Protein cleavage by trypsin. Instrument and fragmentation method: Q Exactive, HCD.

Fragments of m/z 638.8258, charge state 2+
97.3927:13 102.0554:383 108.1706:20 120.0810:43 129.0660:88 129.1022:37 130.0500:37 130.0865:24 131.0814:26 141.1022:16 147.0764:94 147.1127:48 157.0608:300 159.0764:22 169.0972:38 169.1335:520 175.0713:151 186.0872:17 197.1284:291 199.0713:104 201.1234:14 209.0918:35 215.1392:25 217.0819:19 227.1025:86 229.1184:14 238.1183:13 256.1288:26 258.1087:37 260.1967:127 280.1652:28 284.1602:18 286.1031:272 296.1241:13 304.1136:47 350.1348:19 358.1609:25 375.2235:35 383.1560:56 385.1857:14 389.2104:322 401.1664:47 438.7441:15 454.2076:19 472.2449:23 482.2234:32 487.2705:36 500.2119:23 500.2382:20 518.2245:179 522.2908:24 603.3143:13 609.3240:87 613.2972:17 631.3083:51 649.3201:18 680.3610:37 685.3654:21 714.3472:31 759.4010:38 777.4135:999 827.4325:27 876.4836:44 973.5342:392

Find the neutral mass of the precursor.
Take the m/z, subtract 1.00728, multiply what remains by 2, and you get 1275.637 Da.

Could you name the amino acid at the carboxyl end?
It is lysine (K).

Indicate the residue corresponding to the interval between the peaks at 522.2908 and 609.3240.
Here the gap is 87.0332, a match for serine (S) with its residue mass of 87.0320.

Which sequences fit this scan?
SSEPVPASFDLK
Reliability: 99%

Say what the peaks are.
{"147.11": "y1", "260.20": "y2", "375.22": "y3", "522.29": "y4", "609.32": "y5", "680.36": "y6", "777.41": "y7", "389.21": "y7^2+", "876.48": "y8", "438.74": "y8^2+", "973.53": "y9", "487.27": "y9^2+", "175.07": "b2", "304.11": "b3", "401.17": "b4", "500.24": "b5", "129.10": "y1-H2O", "130.09": "y1-NH3", "759.40": "y7-H2O", "157.06": "b2-H2O", "286.10": "b3-H2O", "383.16": "b4-H2O", "482.22": "b5-H2O", "147.08": "a2", "131.08": "internal-AS-CO", "141.10": "internal-PA-CO", "159.08": "internal-AS", "169.10": "internal-PA", "169.13": "internal-PV-CO", "197.13": "internal-PV", "199.07": "internal-SE-H2O", "201.12": "internal-DL-CO", "209.09": "internal-EP-H2O", "217.08": "internal-SE", "227.10": "internal-EP", "229.12": "internal-DL", "238.12": "internal-PAS-H2O", "256.13": "internal-PAS", "350.13": "internal-SFD", "518.22": "internal-PASFD", "631.31": "internal-PASFDL", "102.06": "E immonium", "120.08": "F immonium"}

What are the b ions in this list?
b2, b3, b4 and b5.